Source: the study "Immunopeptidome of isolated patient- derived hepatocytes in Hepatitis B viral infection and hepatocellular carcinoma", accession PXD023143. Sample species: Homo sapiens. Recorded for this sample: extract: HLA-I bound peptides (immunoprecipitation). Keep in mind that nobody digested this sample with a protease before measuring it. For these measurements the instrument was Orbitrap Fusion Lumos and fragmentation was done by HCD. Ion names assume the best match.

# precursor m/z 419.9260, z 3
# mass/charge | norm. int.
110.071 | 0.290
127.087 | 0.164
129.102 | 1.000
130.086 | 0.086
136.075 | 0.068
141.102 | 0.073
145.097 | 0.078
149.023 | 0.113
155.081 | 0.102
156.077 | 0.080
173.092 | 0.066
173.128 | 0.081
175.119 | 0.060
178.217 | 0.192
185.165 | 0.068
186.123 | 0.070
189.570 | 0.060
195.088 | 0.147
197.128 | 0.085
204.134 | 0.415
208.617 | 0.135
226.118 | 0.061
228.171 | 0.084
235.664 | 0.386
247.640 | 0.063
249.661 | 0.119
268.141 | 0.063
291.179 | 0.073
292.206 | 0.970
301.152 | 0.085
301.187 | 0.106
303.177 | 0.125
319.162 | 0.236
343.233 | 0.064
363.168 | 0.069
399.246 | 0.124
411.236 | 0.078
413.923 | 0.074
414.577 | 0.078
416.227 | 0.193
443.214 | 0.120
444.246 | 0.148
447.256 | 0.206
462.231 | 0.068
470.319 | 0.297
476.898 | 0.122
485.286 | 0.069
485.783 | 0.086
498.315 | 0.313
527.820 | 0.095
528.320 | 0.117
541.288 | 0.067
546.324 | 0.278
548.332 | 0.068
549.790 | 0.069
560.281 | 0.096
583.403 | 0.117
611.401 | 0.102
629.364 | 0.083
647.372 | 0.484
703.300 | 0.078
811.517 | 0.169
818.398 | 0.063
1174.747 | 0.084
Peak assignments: y1-H2O = 129.10, y1-NH3 = 130.09, y2-H2O = 186.12, y2 = 204.13, b5++ = 249.66, y3-H2O = 301.15, y3 = 319.16, b4 = 399.25, p-H2O+++ = 413.92, int(TVKD) = 444.25, y4 = 447.26, a5 = 470.32, b5 = 498.32, b10++ = 527.82, y5-H2O = 528.32, y5 = 546.32, a6 = 583.40, b6 = 611.40, y6-H2O = 629.36, y6 = 647.37, b8 = 811.52
Candidates, best first: {"GRKGVITVKDGK": "very strong, 99%"}
Elemental formula: C54H100N18O16
Explained intensity: 47%
Bond coverage: 7 of 11
Protein match: 60 kDa heat shock protein, mitochondrial (HSPD1, P10809)
Position in protein: 194-205
Taxon: Homo sapiens
Observed mass: 1256.756 Da